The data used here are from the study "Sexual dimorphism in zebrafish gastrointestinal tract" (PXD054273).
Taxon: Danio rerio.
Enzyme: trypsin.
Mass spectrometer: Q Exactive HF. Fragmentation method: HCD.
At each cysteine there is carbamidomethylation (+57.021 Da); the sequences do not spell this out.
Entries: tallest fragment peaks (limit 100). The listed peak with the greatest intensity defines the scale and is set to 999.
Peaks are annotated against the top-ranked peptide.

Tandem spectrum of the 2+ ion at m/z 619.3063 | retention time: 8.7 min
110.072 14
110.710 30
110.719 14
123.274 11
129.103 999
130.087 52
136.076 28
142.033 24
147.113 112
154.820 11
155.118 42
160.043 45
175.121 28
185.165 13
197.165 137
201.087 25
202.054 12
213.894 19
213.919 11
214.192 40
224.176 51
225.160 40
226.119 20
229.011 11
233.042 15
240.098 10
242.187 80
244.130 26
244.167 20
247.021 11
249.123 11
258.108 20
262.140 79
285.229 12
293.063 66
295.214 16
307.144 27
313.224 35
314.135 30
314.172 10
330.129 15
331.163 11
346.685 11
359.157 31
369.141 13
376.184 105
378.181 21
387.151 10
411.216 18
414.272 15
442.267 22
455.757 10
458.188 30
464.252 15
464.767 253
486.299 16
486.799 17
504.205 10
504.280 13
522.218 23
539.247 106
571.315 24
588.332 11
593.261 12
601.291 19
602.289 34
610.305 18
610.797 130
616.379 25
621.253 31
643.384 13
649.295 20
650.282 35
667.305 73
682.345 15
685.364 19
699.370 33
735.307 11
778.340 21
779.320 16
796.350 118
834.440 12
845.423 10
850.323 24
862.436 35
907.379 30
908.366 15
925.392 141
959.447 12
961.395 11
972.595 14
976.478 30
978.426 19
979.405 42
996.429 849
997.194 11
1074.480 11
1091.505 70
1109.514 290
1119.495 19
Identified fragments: y1 +K = 147.11; y2 +D = 262.14; y3 +N = 376.18; y4 +Y = 539.25; y5 +Q = 667.31; y6 +E = 796.35; y7 +E = 925.39; y8 +A = 996.43; y9 +I = 1109.51; b2 +KI = 242.19; b3 +A = 313.22; b4 +E = 442.27; b5 +E = 571.32; b6 +Q = 699.37; b7 +Y = 862.44; b8 +N = 976.48; b9 +D = 1091.51; y1-H2O = 129.10; y1-NH3 = 130.09; y2-H2O = 244.13; y3-NH3 = 359.16; y4-NH3 = 522.22; y5-H2O = 649.30; y5-NH3 = 650.28; y6-H2O = 778.34; y6-NH3 = 779.32; y7-H2O = 907.38; y7-NH3 = 908.37; y8-H2O = 978.43; y8-NH3 = 979.41; b2-H2O = 224.18; b2-NH3 = 225.16; b3-H2O = 295.21; b6-NH3 = 682.35; b8-NH3 = 959.45; b9-NH3 = 1074.48; a2 = 214.19; a3 = 285.23; a4 = 414.27; a7 = 834.44; p-H2O^2 = 610.31; p-NH3^2 = 610.80; int. AE = 201.09; int. EQ-H2O = 240.10; int. EQ = 258.11; int. IAE = 314.17; int. AEE = 330.13; int. EEQ-H2O = 369.14; int. EEQ = 387.15; int. AEEQ = 458.19; imm(Y) = 136.08
Top candidate: KIAEEQYNDK
Est. probability: 99%
Formula: C53H84N14O20 | Mass error: -0.5 ppm | Bonds covered: 9 of 9 | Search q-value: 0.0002 | Source protein: Endoplasmin (hsp90b1, Q7T3L3) | Observed mass: 1236.598 Da